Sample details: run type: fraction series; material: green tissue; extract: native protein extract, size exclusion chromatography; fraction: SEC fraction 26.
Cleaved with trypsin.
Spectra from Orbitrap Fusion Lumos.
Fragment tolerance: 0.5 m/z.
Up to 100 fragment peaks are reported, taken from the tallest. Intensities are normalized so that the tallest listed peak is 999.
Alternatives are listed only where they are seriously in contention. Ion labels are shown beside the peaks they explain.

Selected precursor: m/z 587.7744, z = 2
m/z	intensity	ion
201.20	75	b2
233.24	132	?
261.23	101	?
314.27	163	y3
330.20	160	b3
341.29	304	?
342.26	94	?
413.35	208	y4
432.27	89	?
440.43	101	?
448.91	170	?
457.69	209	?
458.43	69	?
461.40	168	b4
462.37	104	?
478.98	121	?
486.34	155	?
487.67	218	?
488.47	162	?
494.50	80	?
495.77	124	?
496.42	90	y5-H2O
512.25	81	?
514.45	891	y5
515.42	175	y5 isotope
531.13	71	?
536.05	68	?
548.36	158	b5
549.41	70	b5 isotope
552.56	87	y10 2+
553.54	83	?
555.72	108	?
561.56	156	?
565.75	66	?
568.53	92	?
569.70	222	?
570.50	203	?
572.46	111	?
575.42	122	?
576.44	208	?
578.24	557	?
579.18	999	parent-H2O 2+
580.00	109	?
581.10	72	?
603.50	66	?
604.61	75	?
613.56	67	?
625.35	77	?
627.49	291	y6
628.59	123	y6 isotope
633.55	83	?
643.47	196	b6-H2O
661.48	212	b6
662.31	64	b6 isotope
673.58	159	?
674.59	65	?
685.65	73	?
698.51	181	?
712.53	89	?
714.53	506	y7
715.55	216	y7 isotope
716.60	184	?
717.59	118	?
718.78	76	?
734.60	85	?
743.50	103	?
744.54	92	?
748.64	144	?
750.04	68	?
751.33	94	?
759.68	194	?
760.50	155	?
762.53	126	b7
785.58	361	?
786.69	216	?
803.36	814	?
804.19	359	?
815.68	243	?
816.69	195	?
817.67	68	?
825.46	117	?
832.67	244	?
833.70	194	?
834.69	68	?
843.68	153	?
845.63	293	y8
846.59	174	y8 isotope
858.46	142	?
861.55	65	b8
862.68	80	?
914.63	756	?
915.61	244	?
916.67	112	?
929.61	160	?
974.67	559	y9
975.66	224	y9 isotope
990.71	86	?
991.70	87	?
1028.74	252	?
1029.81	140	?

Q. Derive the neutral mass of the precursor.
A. 1173.534 Da, found by subtracting 1.00728 from the m/z and multiplying the difference by 2.

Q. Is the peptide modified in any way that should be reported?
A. No modification to report.

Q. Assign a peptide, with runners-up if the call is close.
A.
1. AEEMSITVTGH [0.99]

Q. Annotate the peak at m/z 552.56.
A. That's y10 2+ at m/z 552.56, in other words the last 10 residues (EEMSITVTGH), charge 2+.

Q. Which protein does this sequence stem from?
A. Phospholipase A1 (SELMODRAFT_113737, D8SCT0), residues 231 to 241; number of other genes with the same peptide: 1.